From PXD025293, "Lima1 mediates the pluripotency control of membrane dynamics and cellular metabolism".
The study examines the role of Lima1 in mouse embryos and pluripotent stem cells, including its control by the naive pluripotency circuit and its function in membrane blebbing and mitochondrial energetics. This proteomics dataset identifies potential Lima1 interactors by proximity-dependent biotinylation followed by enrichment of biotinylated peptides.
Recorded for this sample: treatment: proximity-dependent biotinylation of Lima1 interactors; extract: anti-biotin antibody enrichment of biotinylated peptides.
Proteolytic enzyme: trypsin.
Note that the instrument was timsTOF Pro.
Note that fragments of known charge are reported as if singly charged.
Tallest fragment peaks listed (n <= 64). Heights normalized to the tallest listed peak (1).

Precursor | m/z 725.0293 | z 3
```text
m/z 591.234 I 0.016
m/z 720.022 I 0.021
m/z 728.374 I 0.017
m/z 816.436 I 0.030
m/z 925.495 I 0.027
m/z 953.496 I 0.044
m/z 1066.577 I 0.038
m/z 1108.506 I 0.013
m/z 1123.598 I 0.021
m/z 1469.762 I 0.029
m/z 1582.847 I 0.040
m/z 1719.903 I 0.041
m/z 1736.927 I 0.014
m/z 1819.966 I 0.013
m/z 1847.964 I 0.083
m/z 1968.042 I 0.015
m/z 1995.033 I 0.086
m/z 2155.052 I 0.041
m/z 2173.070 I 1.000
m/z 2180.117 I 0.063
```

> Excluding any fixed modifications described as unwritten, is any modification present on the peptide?
Yes. To be listed: carbamidomethylation on C18.

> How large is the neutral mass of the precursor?
It is 2172.066 Da, since (m/z − 1.00728) × 3 gives that value.

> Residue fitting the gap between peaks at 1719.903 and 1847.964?
That is a gap of 128.061, so it matches glutamine (Q) (residue mass 128.059).

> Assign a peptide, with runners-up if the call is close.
{"YSRPAQLHIGFQALHQFC(cam)": "99%"}

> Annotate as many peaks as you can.
ion	m/z
y4	591.234
b7	816.436
b8	953.496
b9	1066.577
b10	1123.598
b13	1469.762
b14	1582.847
b15	1719.903
b16	1847.964
b17	1995.033
a8	925.495
a16	1819.966
precursor	2173.070